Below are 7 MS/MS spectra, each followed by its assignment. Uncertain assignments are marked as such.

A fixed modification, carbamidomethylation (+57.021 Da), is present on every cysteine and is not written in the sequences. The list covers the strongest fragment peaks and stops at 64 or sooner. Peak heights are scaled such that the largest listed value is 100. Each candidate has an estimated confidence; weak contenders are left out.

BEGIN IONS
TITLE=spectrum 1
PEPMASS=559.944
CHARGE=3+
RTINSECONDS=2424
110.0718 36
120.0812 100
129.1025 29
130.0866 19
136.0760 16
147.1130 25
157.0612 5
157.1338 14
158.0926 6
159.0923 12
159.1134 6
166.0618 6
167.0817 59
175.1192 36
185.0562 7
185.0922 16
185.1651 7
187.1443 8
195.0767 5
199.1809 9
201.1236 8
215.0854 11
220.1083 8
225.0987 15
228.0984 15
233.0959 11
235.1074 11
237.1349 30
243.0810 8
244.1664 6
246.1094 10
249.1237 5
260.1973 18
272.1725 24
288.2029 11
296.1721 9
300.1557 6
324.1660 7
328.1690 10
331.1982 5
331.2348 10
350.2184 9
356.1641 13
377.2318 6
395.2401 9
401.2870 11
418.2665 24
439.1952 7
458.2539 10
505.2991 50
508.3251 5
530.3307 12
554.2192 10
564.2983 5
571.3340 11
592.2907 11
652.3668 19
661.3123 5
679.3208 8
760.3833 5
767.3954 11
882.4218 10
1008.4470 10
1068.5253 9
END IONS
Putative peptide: EMIVHSVDDFSSALK
Conf.: secure
Lower-ranked matches: nothing close
Peak identities: 147.1130 (y1), 260.1973 (y2), 331.2348 (y3), 418.2665 (y4), 505.2991 (y5), 652.3668 (y6), 767.3954 (y7), 882.4218 (y8), 1068.5253 (y10), 129.1025 (y1-18), 130.0866 (y1-17), 201.1236 (y4-17^2+), 243.0810 (b2-18), 356.1641 (b3-18), 592.2907 (b5-18), 679.3208 (b6-18), 1008.4470 (b9-18), 233.0959 (a2), 225.0987 (internal-HS), 228.0984 (internal-SSA-18), 235.1074 (internal-FS), 237.1349 (internal-VH), 246.1094 (internal-SSA), 324.1660 (internal-VHS), 350.2184 (internal-IVH), 439.1952 (internal-HSVD), 110.0718 (immonium H), 120.0812 (immonium F)

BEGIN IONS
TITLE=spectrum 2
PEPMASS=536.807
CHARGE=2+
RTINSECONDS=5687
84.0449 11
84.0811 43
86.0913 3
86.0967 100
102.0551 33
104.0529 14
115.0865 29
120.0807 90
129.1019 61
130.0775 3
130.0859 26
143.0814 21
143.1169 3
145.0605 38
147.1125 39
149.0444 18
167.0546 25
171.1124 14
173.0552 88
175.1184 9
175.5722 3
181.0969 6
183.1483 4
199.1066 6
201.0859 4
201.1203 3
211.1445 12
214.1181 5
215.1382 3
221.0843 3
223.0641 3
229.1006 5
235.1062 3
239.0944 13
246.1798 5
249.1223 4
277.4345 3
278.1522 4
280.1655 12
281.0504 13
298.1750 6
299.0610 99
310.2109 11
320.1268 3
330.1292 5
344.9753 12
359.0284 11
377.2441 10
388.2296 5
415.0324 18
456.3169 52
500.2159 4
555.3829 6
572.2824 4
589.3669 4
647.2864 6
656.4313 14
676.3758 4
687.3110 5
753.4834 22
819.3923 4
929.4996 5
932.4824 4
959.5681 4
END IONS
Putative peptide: [+43.0058]-EFPTVPLVK
Conf.: secure
Lower-ranked matches: nothing close
Peak identities: 147.1125 (y1), 246.1798 (y2), 456.3169 (y4), 555.3829 (y5), 656.4313 (y6), 753.4834 (y7), 377.2441 (y7^2+), 173.0552 (b1), 320.1268 (b2), 129.1019 (y1-18), 130.0859 (y1-17), 500.2159 (b4-18), 145.0605 (a1), 171.1124 (internal-PT-28), 181.0969 (internal-PT-18), 183.1483 (internal-PL-28), 199.1066 (internal-PT), 211.1445 (internal-PL), 280.1655 (internal-PTV-18), 298.1750 (internal-PTV), 310.2109 (internal-VPL), 84.0449 (immonium E-18), 84.0811 (immonium K-17), 86.0967 (immonium L/I), 102.0551 (immonium E), 120.0807 (immonium F)

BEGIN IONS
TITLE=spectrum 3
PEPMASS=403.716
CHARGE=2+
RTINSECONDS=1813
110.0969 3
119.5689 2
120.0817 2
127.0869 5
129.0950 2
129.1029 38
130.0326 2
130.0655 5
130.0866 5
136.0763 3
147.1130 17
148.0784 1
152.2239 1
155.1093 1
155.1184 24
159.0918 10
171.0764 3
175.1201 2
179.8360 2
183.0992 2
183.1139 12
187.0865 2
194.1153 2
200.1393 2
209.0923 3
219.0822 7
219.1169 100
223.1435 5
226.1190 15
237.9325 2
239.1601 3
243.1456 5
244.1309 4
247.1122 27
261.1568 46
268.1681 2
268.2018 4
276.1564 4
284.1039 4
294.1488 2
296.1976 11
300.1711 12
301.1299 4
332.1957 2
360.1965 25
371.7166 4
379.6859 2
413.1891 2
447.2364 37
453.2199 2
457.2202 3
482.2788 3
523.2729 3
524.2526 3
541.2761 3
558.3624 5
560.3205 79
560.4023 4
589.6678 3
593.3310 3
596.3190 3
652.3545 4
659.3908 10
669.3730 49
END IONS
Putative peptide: M[+15.9949]VLWNK
Conf.: secure
Lower-ranked matches: nothing close
Peak identities: 147.1130 (y1), 261.1568 (y2), 447.2364 (y3), 560.3205 (y4), 659.3908 (y5), 247.1122 (b2), 360.1965 (b3), 129.1029 (y1-18), 130.0866 (y1-17), 243.1456 (y2-18), 244.1309 (y2-17), 183.1139 (b2-64), 296.1976 (b3-64), 482.2788 (b4-64), 596.3190 (b5-64), 219.1169 (a2), 371.7166 (p-64^2+), 300.1711 (internal-LW), 301.1299 (internal-WN), 159.0918 (immonium W)

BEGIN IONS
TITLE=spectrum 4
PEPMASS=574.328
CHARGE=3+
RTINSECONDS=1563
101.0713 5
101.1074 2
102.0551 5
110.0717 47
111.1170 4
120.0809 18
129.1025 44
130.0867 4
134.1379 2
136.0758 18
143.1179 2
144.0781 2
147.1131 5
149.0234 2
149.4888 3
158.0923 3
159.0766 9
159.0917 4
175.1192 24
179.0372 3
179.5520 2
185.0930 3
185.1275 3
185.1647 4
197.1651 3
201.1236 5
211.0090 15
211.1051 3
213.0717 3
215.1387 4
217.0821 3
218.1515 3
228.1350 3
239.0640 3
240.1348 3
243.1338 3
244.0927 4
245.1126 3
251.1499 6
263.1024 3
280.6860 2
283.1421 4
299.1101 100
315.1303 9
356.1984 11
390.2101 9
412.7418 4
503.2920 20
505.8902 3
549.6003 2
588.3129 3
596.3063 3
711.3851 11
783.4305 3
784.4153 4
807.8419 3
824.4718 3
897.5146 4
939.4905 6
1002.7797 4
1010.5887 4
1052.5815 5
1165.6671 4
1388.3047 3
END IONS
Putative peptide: KLN[+0.9840]QALLDLHALGSAR
Conf.: uncertain
Lower-ranked matches: KLNQ[+0.9840]ALLDLHALGSAR (uncertain)
Localization is not certain.
Peak identities, taking the likeliest candidate: 175.1192 (y1), 390.2101 (y4), 503.2920 (y5), 711.3851 (y7), 356.1984 (y7^2+), 824.4718 (y8), 412.7418 (y8^2+), 939.4905 (y9), 1052.5815 (y10), 1165.6671 (y11), 897.5146 (b8), 1010.5887 (b9), 158.0923 (y1-17), 101.1074 (a1), 315.1303 (internal-N[+0.9840]QA), 101.0713 (immonium Q), 110.0717 (immonium H)

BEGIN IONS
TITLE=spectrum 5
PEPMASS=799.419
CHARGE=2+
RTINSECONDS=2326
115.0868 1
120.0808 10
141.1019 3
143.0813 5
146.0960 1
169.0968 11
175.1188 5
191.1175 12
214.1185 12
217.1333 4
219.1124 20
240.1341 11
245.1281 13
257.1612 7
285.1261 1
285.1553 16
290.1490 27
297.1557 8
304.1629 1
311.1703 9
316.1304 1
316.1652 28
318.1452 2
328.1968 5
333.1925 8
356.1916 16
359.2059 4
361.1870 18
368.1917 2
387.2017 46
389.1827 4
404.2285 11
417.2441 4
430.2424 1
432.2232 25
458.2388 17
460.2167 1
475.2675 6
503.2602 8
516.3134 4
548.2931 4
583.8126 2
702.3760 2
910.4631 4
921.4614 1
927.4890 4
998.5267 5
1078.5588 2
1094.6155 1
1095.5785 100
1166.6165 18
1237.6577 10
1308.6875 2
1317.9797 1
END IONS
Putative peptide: AFAAAAPAQPGQ[+0.9840]VLER
Conf.: probable
Lower-ranked matches: nothing close
Peak identities: 175.1188 (y1), 304.1629 (y2), 417.2441 (y3), 516.3134 (y4), 702.3760 (y6), 927.4890 (y8), 998.5267 (y9), 1095.5785 (y10), 548.2931 (y10^2+), 1166.6165 (y11), 583.8126 (y11^2+), 1237.6577 (y12), 1308.6875 (y13), 219.1124 (b2), 290.1490 (b3), 361.1870 (b4), 432.2232 (b5), 503.2602 (b6), 910.4631 (y8-17), 1078.5588 (y10-17), 191.1175 (a2), 333.1925 (a4), 404.2285 (a5), 475.2675 (a6), 115.0868 (internal-AA-28), 141.1019 (internal-AP-28), 143.0813 (internal-AA), 169.0968 (internal-AP), 214.1185 (internal-AAA), 240.1341 (internal-AAP), 285.1553 (internal-AAAA), 297.1557 (internal-PAQ), 311.1703 (internal-AAAP), 368.1917 (internal-APAQ), 120.0808 (immonium F)

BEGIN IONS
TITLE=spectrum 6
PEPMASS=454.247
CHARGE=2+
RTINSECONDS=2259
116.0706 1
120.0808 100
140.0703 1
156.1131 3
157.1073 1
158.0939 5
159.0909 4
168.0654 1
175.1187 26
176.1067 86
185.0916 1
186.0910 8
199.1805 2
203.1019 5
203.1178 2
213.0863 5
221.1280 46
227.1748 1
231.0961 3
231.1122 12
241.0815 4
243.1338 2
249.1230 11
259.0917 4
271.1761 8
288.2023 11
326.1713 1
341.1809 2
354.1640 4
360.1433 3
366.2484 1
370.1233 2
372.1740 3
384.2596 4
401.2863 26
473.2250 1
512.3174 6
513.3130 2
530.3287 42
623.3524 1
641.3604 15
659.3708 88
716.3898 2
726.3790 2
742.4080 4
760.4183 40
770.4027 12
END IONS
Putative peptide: FTEELLR
Conf.: secure
Lower-ranked matches: nothing close
Peak identities: 175.1187 (y1), 288.2023 (y2), 401.2863 (y3), 530.3287 (y4), 659.3708 (y5), 760.4183 (y6), 249.1230 (b2), 157.1073 (y1-18), 158.0939 (y1-17), 271.1761 (y2-17), 384.2596 (y3-17), 512.3174 (y4-18), 641.3604 (y5-18), 742.4080 (y6-18), 231.1122 (b2-18), 221.1280 (a2), 199.1805 (internal-LL-28), 203.1019 (internal-TE-28), 213.0863 (internal-TE-18), 227.1748 (internal-LL), 231.0961 (internal-TE), 241.0815 (internal-EE-18), 243.1338 (internal-EL), 259.0917 (internal-EE), 354.1640 (internal-EEL-18), 372.1740 (internal-EEL), 473.2250 (internal-TEEL), 120.0808 (immonium F)

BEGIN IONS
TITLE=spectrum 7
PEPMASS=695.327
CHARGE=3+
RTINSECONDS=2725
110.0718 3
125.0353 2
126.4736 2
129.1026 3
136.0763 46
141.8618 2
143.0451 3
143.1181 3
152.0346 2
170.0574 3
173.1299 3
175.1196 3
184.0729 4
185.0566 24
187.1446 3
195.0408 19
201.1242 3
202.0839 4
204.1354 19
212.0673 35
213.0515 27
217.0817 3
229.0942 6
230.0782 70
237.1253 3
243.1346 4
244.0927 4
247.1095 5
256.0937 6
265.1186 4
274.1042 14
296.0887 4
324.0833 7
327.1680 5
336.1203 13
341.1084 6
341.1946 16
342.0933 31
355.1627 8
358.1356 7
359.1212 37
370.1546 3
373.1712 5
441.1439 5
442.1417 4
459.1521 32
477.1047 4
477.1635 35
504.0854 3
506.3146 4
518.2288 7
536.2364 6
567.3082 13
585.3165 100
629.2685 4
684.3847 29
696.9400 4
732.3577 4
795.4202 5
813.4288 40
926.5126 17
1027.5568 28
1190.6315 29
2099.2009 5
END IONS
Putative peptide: N[+0.9840]NEYGDTVYTIEVPFHGK
Conf.: uncertain
Lower-ranked matches: NN[+0.9840]EYGDTVYTIEVPFHGK (uncertain)
Localization is not certain.
Peak identities, taking the likeliest candidate: 204.1354 (y2), 341.1946 (y3), 585.3165 (y5), 684.3847 (y6), 813.4288 (y7), 926.5126 (y8), 1027.5568 (y9), 1190.6315 (y10), 230.0782 (b2), 359.1212 (b3), 129.1026 (y1-18), 795.4202 (y7-18), 212.0673 (b2-18), 213.0515 (b2-17), 341.1084 (b3-18), 342.0933 (b3-17), 202.0839 (a2), 173.1299 (internal-TV-28), 201.1242 (internal-TV), 217.0817 (internal-DT), 237.1253 (internal-YT-28), 243.1346 (internal-IE), 244.0927 (internal-NE), 247.1095 (internal-YT-18), 256.0937 (internal-GDT-18), 265.1186 (internal-YT), 274.1042 (internal-GDT), 336.1203 (internal-YGD), 373.1712 (internal-GDTV), 110.0718 (immonium H), 136.0763 (immonium Y)

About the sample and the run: The specimen is from Homo sapiens. Proteins were digested with trypsin. Dissociation method: HCD.